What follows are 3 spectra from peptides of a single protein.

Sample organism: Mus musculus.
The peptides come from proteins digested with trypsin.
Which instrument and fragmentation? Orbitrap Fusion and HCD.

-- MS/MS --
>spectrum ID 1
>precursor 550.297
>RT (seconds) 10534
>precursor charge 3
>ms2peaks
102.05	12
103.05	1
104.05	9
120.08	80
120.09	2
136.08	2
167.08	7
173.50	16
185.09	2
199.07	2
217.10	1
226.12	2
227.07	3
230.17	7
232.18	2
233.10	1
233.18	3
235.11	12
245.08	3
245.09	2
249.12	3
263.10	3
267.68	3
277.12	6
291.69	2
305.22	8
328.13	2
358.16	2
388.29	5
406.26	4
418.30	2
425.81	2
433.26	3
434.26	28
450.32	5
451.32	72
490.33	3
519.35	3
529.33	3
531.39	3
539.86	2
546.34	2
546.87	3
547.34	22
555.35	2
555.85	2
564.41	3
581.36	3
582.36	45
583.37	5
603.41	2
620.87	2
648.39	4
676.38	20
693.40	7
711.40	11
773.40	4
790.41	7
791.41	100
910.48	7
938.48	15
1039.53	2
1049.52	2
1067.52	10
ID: [+304.2071]-ELEDFEMK[+304.2071] - 99%
Ions assigned:
- 102.05: E immonium
- 104.05: M immonium
- 120.08: F immonium
- 227.07: int ED-H2O
- 235.11: int DF-CO
- 245.08: int ED
- 249.12: int FE-CO
- 263.10: int DF
- 277.12: int FE
- 291.69: y2 2+
- 305.22: cleaved tag
- 358.16: int LED
- 406.26: a1
- 434.26: b1
- 451.32: y1
- 519.35: a2
- 529.33: b2-H2O
- 547.34: b2
- 582.36: y2
- 648.39: a3
- 676.38: b3
- 693.40: y3-H2O
- 711.40: y3
- 773.40: b4-H2O
- 791.41: b4
- 910.48: a5
- 938.48: b5
- 1039.53: a6
- 1049.52: b6-H2O
- 1067.52: b6

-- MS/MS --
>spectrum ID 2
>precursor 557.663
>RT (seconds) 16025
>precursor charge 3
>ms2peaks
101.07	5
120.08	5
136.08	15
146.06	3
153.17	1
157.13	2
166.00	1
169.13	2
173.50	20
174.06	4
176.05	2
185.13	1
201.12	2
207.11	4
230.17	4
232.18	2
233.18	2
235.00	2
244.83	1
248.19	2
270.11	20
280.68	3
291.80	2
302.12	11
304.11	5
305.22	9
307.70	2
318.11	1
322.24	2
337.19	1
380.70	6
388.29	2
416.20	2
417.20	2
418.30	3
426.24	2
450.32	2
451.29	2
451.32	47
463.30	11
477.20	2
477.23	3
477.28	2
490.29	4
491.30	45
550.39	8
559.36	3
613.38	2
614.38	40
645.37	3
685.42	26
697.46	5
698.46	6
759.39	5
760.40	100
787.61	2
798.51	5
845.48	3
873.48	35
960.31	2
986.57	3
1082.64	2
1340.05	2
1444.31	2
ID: [+304.2071]-WPGDILAYK[+304.2071] - 99%
Ions assigned:
- 136.08: Y immonium
- 157.13: int LA-CO
- 185.13: int LA
- 270.11: int PGD
- 305.22: cleaved tag
- 307.70: y2 2+
- 451.32: y1
- 463.30: a1
- 491.30: b1
- 614.38: y2
- 645.37: b3
- 685.42: y3
- 760.40: b4
- 798.51: y4
- 845.48: a5
- 873.48: b5
- 986.57: b6

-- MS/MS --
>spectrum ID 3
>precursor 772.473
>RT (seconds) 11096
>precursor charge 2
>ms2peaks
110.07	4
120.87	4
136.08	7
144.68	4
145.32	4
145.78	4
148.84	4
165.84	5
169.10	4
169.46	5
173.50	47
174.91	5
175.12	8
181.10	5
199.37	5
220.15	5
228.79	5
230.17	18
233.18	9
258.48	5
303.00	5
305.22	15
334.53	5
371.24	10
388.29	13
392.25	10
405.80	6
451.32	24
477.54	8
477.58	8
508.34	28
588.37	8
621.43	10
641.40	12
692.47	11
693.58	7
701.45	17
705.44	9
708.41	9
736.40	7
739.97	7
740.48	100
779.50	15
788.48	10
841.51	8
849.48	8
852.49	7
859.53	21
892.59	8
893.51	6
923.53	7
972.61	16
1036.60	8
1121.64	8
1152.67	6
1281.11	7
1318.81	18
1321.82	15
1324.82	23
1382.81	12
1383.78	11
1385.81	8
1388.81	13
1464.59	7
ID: [+304.2071]-SM[+15.9949]LLSAIGK[+304.2071] - 99%
Ions assigned:
- 305.22: cleaved tag
- 392.25: b1
- 451.32: y1
- 508.34: y2
- 588.37: b3-CH4SO
- 621.43: y3
- 692.47: y4
- 701.45: b4-CH4SO
- 740.48: prec-CH4SO 2+
- 779.50: y5
- 788.48: b5-CH4SO
- 852.49: b5
- 859.53: b6-CH4SO
- 892.59: y6
- 923.53: b6
- 972.61: b7-CH4SO
- 1036.60: b7

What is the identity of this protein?
ATP-binding cassette sub-family F member 2 (Abcf2, Q99LE6).

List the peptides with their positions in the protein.
ELEDFEMK (64-71), SMLLSAIGK (130-138), WPGDILAYK (599-607).

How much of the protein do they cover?
The peptides include 26 of the 628 residues of the protein (4%).